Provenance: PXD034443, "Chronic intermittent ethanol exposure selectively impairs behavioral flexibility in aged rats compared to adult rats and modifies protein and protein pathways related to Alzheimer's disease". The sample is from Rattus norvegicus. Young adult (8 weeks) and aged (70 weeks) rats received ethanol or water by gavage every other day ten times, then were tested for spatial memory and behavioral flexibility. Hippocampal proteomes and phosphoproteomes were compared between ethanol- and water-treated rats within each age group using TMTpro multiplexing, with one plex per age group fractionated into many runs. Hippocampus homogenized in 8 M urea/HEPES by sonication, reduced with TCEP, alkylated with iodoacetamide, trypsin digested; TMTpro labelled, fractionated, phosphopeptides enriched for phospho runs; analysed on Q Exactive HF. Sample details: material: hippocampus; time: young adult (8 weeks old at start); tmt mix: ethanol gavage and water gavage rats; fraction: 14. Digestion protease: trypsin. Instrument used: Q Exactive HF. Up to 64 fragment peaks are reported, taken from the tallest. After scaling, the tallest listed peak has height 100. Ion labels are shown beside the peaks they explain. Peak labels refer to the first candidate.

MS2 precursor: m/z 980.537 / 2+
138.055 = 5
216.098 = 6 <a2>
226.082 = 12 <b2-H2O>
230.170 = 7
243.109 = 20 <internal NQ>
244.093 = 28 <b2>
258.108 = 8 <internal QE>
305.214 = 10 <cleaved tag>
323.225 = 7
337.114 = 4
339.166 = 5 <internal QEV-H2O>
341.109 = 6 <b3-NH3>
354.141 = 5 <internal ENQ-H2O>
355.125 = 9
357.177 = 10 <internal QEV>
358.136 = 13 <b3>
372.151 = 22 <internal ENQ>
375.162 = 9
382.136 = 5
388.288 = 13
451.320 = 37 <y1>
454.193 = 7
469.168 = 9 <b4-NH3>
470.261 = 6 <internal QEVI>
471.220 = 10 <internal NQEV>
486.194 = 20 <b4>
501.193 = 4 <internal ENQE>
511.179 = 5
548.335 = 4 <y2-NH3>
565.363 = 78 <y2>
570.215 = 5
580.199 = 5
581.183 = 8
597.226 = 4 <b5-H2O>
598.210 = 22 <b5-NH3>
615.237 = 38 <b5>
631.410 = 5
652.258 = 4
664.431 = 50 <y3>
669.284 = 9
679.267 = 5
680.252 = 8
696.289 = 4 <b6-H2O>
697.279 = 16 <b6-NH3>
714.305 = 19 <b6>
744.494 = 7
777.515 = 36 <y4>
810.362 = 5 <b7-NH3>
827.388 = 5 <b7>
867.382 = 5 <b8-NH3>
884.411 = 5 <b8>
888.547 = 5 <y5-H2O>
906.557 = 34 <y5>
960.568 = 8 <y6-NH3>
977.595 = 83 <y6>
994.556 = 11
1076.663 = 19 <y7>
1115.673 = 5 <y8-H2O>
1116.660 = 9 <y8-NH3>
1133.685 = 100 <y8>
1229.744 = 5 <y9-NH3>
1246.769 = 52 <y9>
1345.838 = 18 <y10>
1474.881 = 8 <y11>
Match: NENQEVIGVAELVNK[+304.2071]
Reliability: high, 99%
Calculated monoisotopic mass: 1959.0598 Da
Intensity explained: 86%
Backbone bonds with an ion: 13 of 14
Observed mass: 1959.059 Da
Residues the ladder does not order: N1-E2